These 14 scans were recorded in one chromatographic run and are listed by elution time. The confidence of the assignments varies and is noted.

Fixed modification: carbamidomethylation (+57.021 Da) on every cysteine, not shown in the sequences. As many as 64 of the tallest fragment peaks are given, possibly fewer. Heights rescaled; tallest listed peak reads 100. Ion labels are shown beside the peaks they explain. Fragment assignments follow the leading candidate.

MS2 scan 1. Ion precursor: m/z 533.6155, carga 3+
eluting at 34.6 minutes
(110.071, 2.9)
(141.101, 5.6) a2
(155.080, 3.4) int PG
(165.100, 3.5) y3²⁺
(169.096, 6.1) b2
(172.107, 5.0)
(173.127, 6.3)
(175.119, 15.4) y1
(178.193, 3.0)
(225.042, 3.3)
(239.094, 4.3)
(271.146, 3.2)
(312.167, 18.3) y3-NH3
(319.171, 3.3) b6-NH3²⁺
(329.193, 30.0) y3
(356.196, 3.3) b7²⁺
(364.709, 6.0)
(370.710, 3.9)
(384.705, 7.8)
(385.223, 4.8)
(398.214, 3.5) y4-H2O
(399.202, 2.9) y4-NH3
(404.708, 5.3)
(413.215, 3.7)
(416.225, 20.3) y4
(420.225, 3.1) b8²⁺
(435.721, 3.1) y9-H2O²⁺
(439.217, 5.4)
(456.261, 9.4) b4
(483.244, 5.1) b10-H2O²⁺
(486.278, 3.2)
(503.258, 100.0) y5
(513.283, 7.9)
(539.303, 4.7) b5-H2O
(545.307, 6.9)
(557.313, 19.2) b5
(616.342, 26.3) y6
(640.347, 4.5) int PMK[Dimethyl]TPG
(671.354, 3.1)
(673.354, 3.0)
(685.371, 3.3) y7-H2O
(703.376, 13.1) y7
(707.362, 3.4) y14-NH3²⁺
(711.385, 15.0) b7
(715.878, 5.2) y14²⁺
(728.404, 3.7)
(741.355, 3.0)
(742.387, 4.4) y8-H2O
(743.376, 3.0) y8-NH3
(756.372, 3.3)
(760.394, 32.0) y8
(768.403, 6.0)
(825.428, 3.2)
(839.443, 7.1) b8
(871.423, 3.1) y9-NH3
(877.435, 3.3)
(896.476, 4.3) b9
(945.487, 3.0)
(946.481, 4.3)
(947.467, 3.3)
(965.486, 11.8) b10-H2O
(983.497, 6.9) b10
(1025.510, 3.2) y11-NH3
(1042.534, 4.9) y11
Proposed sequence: APMK[Dimethyl]TPGQGSISSPGR
Assignment confidence: 85%
Alternatives: none of these [15%]
Source protein: Proline rich 36 (Prr36, E9PV26); Position in protein: 135-150

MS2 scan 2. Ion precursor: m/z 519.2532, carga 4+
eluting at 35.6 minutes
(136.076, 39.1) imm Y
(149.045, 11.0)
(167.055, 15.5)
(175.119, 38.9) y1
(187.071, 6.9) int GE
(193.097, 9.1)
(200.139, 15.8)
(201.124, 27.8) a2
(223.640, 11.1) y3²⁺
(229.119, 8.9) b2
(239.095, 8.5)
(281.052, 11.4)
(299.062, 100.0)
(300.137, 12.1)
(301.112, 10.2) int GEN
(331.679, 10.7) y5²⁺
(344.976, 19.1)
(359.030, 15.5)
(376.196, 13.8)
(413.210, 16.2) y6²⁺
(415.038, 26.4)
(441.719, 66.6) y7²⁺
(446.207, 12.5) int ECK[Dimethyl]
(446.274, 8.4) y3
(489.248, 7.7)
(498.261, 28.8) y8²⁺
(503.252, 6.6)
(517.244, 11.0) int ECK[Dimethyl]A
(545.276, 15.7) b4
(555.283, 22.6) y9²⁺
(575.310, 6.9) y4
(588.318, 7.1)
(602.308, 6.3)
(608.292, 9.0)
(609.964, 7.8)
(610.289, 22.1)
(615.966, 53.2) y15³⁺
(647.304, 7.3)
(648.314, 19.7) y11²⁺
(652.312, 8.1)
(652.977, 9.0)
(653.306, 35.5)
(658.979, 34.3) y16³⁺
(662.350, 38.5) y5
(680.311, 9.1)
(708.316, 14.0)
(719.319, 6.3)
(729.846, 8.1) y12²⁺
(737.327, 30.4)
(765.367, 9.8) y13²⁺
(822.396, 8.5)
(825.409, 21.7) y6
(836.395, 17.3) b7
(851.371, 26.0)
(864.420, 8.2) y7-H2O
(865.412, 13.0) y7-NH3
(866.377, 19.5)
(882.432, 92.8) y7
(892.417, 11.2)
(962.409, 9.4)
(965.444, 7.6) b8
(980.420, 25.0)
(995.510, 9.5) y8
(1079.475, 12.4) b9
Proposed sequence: VECK[Dimethyl]AYGENIGYSEK[Dimethyl]DR
Assignment confidence: 90%
Alternatives: -
Source protein: Sodium/potassium-transporting ATPase subunit beta-1 (Atp1b1, P14094); Position in protein: 275-291

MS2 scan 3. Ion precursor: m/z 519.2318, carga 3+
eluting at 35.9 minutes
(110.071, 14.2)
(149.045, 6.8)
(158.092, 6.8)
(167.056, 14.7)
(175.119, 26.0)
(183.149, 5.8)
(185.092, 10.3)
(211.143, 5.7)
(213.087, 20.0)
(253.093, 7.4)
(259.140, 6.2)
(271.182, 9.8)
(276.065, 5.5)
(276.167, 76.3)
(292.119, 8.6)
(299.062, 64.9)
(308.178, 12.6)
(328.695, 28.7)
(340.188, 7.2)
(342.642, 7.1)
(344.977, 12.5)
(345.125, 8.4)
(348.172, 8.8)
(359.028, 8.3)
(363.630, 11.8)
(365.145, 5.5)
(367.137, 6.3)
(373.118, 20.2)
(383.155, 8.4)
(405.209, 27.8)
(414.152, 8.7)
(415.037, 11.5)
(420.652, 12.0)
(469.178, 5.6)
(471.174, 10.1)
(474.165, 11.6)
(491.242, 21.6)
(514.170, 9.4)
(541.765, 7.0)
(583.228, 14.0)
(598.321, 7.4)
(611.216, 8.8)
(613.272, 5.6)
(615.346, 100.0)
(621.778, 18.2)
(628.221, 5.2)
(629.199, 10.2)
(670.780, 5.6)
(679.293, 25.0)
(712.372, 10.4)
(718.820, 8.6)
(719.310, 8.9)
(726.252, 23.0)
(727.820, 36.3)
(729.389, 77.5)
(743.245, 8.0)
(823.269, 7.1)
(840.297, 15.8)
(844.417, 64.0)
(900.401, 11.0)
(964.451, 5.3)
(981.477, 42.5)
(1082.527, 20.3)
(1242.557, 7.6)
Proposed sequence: no peptide assigned

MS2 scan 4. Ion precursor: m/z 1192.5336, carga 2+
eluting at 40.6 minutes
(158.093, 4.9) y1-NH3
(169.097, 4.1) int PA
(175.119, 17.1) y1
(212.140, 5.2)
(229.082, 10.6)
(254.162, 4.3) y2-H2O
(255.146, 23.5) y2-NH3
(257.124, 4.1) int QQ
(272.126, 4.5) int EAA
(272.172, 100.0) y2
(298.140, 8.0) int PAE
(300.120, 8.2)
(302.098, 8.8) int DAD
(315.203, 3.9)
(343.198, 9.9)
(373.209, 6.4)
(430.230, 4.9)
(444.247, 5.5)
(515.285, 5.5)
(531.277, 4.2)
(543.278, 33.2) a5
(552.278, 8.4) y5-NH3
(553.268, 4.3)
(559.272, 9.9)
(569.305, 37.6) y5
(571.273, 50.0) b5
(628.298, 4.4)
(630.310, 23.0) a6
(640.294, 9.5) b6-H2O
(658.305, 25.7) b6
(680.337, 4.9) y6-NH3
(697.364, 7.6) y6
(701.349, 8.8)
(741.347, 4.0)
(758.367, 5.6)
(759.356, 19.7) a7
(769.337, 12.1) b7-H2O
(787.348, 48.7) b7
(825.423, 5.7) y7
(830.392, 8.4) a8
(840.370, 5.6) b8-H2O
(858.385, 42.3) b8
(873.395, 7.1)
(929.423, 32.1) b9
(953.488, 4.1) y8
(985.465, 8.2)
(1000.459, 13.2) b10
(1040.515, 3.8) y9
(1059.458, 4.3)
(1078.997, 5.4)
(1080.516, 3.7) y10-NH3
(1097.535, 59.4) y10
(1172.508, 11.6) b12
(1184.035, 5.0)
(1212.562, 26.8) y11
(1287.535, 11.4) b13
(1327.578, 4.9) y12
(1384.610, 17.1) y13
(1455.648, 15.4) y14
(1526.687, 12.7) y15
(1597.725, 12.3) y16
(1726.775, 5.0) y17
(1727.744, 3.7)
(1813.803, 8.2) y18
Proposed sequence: ADADK[Butyryl]SEAAAGDDGSQQQPAEPR
Assignment confidence: 85%
Alternatives: none of these [15%]
Source protein: Myelin expression factor 2 (Myef2, Q8C854); Position in protein: 2-24

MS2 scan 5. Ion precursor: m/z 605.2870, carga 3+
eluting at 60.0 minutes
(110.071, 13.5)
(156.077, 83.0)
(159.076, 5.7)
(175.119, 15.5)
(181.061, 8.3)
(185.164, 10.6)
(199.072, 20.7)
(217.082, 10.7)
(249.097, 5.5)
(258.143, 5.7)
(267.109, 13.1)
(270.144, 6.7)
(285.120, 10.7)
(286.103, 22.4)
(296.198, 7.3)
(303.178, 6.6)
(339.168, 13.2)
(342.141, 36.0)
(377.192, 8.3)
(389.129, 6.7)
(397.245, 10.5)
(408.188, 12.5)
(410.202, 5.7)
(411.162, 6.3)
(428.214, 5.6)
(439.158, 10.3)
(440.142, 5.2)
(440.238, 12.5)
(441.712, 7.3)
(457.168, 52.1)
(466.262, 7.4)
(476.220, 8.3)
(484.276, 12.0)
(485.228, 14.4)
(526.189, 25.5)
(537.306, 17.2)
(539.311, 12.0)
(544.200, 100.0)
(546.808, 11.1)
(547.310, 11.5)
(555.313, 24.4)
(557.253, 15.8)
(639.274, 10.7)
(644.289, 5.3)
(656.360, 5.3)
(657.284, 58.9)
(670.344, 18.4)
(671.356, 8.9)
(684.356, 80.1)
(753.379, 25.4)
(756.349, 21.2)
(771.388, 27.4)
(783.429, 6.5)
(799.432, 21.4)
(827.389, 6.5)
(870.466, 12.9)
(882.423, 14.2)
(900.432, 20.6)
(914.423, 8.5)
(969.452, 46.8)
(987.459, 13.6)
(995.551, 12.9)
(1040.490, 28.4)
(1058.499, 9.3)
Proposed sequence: unknown

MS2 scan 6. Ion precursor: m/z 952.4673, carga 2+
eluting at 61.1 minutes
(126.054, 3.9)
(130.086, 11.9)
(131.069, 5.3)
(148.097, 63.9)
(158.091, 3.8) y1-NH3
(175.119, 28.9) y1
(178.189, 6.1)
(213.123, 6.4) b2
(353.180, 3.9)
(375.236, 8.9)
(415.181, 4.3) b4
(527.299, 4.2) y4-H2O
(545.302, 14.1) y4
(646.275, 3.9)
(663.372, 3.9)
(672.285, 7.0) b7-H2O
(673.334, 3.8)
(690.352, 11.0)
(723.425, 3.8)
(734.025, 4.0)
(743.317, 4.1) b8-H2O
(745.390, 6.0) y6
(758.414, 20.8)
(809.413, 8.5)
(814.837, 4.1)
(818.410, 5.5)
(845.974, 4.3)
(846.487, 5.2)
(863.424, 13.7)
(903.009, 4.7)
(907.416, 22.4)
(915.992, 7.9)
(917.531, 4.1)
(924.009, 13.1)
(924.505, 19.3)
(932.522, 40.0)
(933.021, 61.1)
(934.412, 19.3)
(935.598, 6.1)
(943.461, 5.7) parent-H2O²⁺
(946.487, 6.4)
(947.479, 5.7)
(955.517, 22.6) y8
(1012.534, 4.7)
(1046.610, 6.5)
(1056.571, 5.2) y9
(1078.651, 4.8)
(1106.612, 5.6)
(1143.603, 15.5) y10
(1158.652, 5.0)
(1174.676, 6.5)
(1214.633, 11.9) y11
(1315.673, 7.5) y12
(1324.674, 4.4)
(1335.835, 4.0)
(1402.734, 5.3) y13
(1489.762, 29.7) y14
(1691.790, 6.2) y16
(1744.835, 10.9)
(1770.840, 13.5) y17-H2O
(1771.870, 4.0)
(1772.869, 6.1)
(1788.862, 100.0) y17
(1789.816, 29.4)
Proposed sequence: [Dimethyl]-SPSDSSTASTPIAEQIER
Assignment confidence: 90%
Alternatives: -
Source protein: Drebrin (Dbn1, Q9QXS6); Position in protein: 385-402

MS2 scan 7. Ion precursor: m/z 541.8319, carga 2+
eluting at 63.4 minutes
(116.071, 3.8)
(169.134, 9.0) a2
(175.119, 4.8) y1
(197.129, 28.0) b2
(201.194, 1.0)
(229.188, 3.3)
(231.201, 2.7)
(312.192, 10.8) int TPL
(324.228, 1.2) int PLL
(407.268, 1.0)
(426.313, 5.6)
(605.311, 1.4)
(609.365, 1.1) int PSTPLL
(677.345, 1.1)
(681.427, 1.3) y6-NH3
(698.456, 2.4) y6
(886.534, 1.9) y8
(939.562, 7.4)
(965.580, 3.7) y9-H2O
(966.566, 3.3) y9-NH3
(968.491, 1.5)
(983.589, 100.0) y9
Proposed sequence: [Dimethyl]-APSTPLLTVR
Assignment confidence: 40%
Alternatives: none of these [60%]

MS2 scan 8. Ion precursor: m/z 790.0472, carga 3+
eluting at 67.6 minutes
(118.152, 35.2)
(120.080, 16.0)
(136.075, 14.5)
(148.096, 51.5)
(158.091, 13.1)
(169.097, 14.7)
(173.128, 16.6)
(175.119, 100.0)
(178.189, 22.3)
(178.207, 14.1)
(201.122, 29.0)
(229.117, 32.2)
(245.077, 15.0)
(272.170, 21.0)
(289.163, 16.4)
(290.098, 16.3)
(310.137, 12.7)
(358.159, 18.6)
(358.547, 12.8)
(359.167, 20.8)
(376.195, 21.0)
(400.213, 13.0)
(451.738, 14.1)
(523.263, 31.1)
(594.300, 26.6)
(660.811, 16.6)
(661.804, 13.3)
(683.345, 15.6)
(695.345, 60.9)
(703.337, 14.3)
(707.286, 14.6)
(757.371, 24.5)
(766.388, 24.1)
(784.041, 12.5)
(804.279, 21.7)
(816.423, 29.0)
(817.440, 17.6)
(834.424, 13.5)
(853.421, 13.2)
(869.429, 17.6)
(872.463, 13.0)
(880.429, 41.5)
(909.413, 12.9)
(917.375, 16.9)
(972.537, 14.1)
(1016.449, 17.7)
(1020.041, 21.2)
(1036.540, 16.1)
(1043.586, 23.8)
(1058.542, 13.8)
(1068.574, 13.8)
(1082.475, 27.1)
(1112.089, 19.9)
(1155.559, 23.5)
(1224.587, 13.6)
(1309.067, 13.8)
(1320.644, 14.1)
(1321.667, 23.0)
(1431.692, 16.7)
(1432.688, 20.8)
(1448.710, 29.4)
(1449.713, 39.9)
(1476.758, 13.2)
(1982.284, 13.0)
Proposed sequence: unknown

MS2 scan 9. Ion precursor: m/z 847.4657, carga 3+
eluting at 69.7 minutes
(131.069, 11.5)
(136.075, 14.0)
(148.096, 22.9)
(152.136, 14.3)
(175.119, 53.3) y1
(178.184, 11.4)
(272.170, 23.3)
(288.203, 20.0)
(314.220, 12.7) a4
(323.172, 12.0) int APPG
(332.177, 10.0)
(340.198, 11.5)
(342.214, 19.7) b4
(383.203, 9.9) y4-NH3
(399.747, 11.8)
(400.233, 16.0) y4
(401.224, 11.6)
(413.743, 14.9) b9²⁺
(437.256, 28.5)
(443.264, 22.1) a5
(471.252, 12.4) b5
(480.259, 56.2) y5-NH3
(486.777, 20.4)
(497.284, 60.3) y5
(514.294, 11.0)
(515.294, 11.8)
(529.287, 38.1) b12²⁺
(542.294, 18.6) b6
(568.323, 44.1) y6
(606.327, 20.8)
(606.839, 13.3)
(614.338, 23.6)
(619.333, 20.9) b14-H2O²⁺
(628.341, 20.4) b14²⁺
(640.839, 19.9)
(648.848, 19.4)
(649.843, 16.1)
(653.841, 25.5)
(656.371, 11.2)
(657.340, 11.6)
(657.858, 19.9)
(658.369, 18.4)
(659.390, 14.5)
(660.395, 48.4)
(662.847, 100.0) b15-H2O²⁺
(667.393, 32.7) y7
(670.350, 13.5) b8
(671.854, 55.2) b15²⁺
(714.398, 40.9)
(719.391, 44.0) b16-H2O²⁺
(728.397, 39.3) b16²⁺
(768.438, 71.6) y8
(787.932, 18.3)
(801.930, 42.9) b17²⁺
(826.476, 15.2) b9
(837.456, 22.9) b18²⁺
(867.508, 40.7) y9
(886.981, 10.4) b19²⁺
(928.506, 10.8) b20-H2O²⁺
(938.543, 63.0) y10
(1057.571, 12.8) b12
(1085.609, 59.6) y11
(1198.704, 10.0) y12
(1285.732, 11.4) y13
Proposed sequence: GAGK[Dimethyl]EAAGK[Dimethyl]SSGPTSLFAVTVAPPGAR
Assignment confidence: 85%
Alternatives: none of these [15%]
Source protein: Heterogeneous nuclear ribonucleoprotein U (Hnrnpu, Q8VEK3); Position in protein: 173-199

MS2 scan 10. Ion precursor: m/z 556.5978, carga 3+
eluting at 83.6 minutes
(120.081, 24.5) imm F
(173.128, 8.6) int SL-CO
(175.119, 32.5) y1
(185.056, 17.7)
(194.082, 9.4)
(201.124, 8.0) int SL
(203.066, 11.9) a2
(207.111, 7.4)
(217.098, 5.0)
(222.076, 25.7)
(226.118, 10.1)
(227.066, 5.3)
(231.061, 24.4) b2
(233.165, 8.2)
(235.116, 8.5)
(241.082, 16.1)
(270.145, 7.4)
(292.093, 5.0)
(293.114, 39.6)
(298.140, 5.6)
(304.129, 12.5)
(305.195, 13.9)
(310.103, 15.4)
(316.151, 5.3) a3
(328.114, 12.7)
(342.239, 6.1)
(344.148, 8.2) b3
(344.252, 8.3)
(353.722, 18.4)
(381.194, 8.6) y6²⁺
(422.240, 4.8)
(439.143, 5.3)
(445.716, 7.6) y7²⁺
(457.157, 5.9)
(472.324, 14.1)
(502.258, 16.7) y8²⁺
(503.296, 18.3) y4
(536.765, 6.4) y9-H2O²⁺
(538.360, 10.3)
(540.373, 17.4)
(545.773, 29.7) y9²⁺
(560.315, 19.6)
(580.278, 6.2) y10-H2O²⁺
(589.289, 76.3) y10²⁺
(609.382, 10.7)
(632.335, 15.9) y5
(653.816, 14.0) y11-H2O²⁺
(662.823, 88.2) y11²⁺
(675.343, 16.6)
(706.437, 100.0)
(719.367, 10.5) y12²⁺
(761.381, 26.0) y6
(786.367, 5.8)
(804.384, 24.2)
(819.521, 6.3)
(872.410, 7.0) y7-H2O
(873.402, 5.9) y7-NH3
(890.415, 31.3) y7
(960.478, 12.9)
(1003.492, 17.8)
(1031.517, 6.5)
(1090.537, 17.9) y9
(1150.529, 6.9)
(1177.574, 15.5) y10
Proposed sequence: DDIFSSLEEEGK[Dimethyl]DR
Assignment confidence: 85%
Alternatives: none of these [15%]
Source protein: Emerin (Emd, O08579); Position in protein: 137-150

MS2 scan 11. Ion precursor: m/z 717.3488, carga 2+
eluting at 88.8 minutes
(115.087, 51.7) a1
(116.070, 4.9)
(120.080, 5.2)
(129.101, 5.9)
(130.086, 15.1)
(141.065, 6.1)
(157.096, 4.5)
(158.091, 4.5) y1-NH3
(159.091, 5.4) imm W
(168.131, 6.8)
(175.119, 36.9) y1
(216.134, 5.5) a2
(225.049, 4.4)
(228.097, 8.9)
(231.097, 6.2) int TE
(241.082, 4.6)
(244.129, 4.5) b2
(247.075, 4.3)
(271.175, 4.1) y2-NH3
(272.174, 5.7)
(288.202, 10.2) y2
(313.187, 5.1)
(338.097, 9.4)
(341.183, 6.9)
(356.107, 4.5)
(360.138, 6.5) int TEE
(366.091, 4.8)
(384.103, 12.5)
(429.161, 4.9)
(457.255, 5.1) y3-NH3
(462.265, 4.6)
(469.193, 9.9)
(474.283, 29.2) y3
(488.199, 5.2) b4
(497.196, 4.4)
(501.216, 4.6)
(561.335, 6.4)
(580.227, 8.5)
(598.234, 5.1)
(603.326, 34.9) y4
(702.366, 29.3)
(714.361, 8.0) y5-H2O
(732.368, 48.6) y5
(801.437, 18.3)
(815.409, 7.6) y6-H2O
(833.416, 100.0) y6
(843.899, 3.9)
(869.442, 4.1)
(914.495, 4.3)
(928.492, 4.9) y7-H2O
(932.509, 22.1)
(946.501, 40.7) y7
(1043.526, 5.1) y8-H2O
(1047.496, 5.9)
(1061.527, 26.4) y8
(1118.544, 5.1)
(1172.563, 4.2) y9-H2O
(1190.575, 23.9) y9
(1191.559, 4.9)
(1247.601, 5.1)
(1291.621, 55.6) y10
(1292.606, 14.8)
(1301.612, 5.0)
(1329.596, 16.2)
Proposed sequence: [Dimethyl]-NTEDLTEEWLR
Assignment confidence: 90%
Alternatives: -
Source protein: Glia maturation factor beta (Gmfb, Q9CQI3); Position in protein: 125-135

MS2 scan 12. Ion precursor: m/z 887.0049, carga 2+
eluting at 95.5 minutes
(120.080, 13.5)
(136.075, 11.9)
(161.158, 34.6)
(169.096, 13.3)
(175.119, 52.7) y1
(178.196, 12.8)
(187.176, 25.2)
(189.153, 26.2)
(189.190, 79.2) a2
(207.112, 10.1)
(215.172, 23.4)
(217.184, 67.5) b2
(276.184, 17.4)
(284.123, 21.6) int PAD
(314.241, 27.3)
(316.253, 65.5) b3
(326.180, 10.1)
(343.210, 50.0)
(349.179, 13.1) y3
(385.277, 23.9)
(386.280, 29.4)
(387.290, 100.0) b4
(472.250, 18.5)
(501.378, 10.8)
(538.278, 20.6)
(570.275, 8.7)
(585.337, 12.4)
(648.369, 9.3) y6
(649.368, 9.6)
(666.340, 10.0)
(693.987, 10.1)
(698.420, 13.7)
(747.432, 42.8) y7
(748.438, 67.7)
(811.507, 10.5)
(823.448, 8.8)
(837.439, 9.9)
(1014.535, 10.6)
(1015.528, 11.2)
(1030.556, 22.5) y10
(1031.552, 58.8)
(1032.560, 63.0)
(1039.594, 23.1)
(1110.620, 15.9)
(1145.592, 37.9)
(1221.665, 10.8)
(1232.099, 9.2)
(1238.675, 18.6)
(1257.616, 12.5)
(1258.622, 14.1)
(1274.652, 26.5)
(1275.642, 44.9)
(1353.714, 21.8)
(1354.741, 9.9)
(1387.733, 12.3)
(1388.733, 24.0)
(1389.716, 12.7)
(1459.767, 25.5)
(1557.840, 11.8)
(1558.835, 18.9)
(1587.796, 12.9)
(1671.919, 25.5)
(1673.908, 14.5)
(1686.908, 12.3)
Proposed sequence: [Dimethyl:2H(4)]-AIVAIENPADVSVISSR
Assignment confidence: 90%
Alternatives: -
Source protein: Small ribosomal subunit protein uS2 (Rpsa, P14206); Position in protein: 64-80

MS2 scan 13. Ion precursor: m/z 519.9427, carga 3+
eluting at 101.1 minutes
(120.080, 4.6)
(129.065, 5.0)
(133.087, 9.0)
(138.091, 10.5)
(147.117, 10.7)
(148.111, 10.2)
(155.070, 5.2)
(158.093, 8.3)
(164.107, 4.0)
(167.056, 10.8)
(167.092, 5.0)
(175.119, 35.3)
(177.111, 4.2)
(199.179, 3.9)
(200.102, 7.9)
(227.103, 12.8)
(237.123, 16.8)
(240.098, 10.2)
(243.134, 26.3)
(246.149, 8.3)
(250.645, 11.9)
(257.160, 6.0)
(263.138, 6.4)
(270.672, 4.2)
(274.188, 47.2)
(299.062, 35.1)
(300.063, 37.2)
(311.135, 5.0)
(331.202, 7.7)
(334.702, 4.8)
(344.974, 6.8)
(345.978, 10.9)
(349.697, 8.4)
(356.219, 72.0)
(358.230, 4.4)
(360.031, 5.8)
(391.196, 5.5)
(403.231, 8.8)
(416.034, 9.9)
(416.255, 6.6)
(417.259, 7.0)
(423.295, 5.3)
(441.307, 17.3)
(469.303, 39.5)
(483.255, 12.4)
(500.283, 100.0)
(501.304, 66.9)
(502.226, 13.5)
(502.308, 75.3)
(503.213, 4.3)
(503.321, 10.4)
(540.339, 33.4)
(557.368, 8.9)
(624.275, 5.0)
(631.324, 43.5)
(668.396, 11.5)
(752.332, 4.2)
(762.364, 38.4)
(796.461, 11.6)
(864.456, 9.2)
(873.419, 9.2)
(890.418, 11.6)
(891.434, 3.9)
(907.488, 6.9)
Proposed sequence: unidentified

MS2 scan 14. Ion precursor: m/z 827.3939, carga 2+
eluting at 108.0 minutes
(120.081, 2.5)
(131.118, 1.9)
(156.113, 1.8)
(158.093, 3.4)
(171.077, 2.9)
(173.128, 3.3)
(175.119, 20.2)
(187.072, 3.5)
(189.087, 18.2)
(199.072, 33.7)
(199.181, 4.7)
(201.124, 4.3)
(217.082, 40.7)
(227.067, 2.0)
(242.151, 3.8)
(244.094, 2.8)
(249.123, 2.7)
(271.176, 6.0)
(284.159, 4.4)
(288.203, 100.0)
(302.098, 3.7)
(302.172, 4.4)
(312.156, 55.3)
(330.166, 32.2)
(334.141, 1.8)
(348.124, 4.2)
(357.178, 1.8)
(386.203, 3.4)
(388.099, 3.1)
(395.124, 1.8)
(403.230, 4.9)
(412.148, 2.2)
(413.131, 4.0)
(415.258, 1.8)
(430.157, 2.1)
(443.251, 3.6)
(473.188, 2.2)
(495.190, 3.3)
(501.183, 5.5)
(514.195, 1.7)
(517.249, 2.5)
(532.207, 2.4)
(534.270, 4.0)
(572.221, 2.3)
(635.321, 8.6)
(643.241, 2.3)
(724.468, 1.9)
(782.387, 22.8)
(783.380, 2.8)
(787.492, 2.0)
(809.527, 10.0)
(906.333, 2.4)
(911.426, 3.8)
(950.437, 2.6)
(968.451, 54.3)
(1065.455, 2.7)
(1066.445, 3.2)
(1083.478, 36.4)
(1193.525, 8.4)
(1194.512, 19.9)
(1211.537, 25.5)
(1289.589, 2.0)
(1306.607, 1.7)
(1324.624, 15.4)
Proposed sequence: no reliable match

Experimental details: Organism(s): Mus musculus. The study asks which neuronal proteins are proteolytically processed during glutamate-induced excitotoxicity, using N-terminomics (TAILS) on cultured mouse cortical neurons. Untreated neurons and neurons treated with 100 µM glutamate, with or without 20 µM calpeptin, for 30 or 240 min were differentially dimethyl-labelled and combined 1:1, in three biological replicates. These runs appear to be fractions of a calpeptin plus glutamate, 240 min, replicate 3 mix. RIPA lysates, acetone precipitation, reduction/alkylation, light/heavy formaldehyde dimethylation, 1:1 mixing, trypsin digestion, polyglycerol-aldehyde negative selection of N-terminal peptides (TAILS), SDB-RPS desalting, fractionation, LC-MS/MS on LTQ-Orbitrap. Experimental condition: strain: C57BL/6; material: primary cortical neurons (embryonic, 7 days in vitro); medium: neurobasal medium with B27; extract: N-terminal peptide enrichment (TAILS); fraction: fraction 1. The protease used was trypsin. Instrument used: LTQ Orbitrap. Fragmentation used: HCD.